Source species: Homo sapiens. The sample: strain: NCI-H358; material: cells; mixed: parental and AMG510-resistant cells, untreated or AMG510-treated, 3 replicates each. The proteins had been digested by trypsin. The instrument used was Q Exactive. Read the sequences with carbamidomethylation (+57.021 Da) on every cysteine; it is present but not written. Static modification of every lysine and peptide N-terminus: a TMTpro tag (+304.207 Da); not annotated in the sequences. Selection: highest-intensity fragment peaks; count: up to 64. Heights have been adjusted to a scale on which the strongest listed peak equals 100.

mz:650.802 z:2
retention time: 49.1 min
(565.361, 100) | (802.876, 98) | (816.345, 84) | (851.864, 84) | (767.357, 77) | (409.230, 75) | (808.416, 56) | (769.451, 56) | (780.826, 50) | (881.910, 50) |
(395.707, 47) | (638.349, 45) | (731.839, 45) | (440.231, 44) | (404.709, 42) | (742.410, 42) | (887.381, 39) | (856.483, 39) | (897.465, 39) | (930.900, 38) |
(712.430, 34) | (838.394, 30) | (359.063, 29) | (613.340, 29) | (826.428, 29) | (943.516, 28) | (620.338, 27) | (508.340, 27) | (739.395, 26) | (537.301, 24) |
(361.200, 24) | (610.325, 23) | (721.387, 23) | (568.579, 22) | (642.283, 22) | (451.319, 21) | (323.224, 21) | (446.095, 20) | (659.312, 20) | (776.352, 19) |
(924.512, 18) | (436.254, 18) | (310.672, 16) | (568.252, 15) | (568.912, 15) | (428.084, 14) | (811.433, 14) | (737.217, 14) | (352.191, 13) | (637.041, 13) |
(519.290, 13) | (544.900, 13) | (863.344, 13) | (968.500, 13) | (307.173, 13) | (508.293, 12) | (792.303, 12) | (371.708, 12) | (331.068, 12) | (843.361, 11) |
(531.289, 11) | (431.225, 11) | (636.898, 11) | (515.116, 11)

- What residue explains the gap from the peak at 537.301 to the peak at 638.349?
  The spacing of 101.048 matches threonine (T), whose residue mass is 101.048.

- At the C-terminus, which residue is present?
  Tyrosine [Y].

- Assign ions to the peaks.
  436.254: b1; 519.290: b2-18; 537.301: b2; 620.338: b3-18; 638.349: b3; 642.283: parent-17^2+; 721.387: b4-18; 739.395: b4; 808.416: b5-18; 826.428: b5; 897.465: b6; 968.500: b7

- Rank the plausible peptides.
  1. MTTTSAAAY(ph) (confidence 90%)

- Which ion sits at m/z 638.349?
  It is b3 at m/z 638.349: the first 3 residues (MTT), charge 1+.